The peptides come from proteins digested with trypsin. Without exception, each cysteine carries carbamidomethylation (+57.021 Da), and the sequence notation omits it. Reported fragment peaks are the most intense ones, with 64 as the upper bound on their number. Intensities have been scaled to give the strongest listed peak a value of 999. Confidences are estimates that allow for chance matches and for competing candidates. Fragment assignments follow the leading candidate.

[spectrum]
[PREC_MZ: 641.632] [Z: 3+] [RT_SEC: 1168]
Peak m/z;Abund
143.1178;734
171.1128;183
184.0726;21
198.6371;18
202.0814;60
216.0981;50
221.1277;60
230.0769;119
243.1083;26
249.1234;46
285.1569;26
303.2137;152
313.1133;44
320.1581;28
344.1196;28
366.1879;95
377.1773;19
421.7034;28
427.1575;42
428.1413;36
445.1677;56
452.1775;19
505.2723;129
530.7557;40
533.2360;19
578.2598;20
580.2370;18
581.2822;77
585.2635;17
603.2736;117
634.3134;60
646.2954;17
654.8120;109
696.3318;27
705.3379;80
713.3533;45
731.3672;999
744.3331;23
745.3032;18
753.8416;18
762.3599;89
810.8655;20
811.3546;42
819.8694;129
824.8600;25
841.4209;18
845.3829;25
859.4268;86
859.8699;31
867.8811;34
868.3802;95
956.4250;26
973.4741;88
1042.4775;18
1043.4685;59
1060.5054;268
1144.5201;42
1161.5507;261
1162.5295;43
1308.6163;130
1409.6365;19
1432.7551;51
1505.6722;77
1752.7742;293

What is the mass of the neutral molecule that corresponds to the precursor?
Take the m/z, subtract 1.00728, multiply what remains by 3, and you get 1921.874 Da.

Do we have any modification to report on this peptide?
No.

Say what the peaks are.
303.2137 is y2 | 505.2723 is y4 | 634.3134 is y5 | 731.3672 is y6 | 366.1879 is y6++ | 859.4268 is y7 | 973.4741 is y8 | 1060.5054 is y9 | 530.7557 is y9++ | 1161.5507 is y10 | 581.2822 is y10++ | 1308.6163 is y11 | 654.8120 is y11++ | 705.3379 is y12++ | 762.3599 is y13++ | 819.8694 is y14++ | 1752.7742 is y15 | 171.1128 is b2 | 285.1569 is b3 | 713.3533 is y6-H2O | 841.4209 is y7-H2O | 421.7034 is y7-NH3++ | 1043.4685 is y9-NH3 | 1144.5201 is y10-NH3 | 646.2954 is y11-NH3++ | 696.3318 is y12-H2O++ | 753.8416 is y13-NH3++ | 810.8655 is y14-H2O++ | 811.3546 is y14-NH3++ | 867.8811 is y15-H2O++ | 868.3802 is y15-NH3++ | 744.3331 is b7-H2O | 845.3829 is b8-H2O | 143.1178 is a2 | 184.0726 is int SN-H2O | 202.0814 is int SN | 216.0981 is int NT | 221.1277 is int TF-CO | 230.0769 is int ND | 243.1083 is int NQ | 249.1234 is int TF | 344.1196 is int NDN | 445.1677 is int NDNT | 585.2635 is int PESDR

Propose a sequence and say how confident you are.
* GLNDNTFTSNQPESDRK [99%]

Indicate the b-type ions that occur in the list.
b2 and b3.